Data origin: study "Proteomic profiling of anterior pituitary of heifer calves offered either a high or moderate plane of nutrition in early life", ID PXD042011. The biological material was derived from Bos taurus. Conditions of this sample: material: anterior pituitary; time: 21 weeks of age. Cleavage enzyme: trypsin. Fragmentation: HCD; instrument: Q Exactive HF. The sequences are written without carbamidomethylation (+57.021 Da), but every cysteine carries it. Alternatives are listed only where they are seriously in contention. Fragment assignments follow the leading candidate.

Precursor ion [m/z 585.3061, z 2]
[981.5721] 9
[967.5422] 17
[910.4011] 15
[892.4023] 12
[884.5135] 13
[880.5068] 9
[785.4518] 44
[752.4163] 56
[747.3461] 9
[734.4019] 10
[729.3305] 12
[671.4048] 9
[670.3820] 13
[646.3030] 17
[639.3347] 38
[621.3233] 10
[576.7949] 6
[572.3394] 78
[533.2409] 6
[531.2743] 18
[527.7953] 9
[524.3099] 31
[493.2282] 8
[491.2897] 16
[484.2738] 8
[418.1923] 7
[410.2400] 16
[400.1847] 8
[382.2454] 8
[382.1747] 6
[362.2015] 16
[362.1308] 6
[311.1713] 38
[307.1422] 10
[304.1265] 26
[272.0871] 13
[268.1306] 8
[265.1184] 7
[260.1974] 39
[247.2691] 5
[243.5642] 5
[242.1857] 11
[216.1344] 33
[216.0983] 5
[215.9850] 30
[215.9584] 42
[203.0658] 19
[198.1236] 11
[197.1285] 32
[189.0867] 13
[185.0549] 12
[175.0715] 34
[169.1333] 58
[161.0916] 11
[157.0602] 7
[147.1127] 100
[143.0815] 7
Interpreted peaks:
147.1127 → y1 +K
260.1974 → y2 +L
524.3099 → y4 +TY
639.3347 → y5 +D
752.4163 → y6 +I
880.5068 → y7 +K
967.5422 → y8 +S
484.2738 → y8++
527.7953 → y9++ +S
203.0658 → b2 +DS
418.1923 → b4 +SK
531.2743 → b5 +I
646.3030 → b6 +D
747.3461 → b7 +T
910.4011 → b8 +Y
242.1857 → y2-H2O
621.3233 → y5-H2O
311.1713 → y5-H2O++
734.4019 → y6-H2O
185.0549 → b2-H2O
272.0871 → b3-H2O
400.1847 → b4-H2O
729.3305 → b7-H2O
892.4023 → b8-H2O
175.0715 → a2
576.7949 → precursor-NH3++
198.1236 → internal SK-H2O
216.1344 → internal SK
265.1184 → internal TY
493.2282 → internal IDTY
Likeliest peptide: DSSKIDTYLK [secure, 99%]
Formula: C51H84N12O19
Calculated monoisotopic mass: 1168.5976 Da
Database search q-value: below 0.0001
Observed mass: 1168.598 Da